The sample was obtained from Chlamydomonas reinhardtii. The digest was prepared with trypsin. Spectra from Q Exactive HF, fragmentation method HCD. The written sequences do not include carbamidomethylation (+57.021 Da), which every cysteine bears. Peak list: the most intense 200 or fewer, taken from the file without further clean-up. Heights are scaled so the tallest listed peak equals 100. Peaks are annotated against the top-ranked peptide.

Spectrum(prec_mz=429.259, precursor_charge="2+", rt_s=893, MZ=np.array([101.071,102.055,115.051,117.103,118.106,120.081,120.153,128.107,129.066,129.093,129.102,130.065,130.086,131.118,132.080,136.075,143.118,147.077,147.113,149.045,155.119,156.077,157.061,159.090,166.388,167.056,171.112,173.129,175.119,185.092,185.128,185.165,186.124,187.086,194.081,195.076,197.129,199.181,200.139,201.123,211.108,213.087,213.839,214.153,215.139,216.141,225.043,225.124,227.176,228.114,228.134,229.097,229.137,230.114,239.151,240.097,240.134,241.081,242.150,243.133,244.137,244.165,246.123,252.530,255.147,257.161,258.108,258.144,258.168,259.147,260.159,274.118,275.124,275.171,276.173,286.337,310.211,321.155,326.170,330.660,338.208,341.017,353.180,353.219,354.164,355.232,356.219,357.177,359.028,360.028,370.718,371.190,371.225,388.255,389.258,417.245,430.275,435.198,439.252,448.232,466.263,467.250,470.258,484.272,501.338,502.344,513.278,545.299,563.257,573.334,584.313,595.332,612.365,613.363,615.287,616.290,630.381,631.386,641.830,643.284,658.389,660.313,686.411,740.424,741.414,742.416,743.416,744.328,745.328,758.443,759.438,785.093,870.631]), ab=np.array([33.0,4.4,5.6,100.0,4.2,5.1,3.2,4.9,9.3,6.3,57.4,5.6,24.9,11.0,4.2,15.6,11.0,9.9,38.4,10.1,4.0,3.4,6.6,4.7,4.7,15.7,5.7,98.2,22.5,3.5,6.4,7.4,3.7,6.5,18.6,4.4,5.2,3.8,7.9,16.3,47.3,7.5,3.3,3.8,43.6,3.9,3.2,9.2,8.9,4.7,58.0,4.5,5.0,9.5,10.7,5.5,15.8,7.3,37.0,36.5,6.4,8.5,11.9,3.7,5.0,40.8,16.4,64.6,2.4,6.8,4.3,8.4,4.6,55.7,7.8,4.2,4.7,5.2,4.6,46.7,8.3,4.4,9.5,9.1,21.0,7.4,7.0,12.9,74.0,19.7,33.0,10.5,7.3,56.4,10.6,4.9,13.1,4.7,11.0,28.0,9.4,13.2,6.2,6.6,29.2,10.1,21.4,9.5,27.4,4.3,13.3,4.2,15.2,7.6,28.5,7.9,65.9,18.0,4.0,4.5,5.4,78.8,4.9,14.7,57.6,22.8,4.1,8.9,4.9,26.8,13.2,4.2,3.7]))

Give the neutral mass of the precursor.
Subtract 1.00728 from the m/z and multiply the result by 2: 856.503 Da.

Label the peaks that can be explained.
[(147.113, "y(1)"), (275.171, "y(2)"), (388.255, "y(3)"), (501.338, "y(4)"), (630.381, "y(5)"), (758.443, "y(6)"), (228.134, "b(2)"), (357.177, "b(3)"), (470.258, "b(4)"), (129.102, "y(1)-H2O"), (130.086, "y(1)-NH3"), (257.161, "y(2)-H2O"), (258.144, "y(2)-NH3"), (371.225, "y(3)-NH3"), (740.424, "y(6)-H2O"), (741.414, "y(6)-NH3"), (370.718, "y(6)-H2O++"), (211.108, "b(2)-NH3"), (200.139, "a(2)"), (338.208, "int(ELL-H2O)"), (353.180, "int(QEL-H2O)"), (355.232, "int(LLQ)"), (356.219, "int(ELL)"), (371.190, "int(QEL)"), (101.071, "Q immonium"), (102.055, "E immonium"), (229.137, "b(2) M+1"), (259.147, "y(2)-NH3 M+1"), (276.173, "y(2) M+1"), (389.258, "y(3) M+1"), (502.344, "y(4) M+1"), (631.386, "y(5) M+1"), (742.416, "y(6)-NH3 M+1"), (743.416, "y(6)-NH3 M+2")]

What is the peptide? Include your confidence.
VQELLQK
Certainty: secure
Not ruled out: none found

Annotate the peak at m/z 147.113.
Ion y(1) is the peak at m/z 147.113: the last residue (K), charge 1+.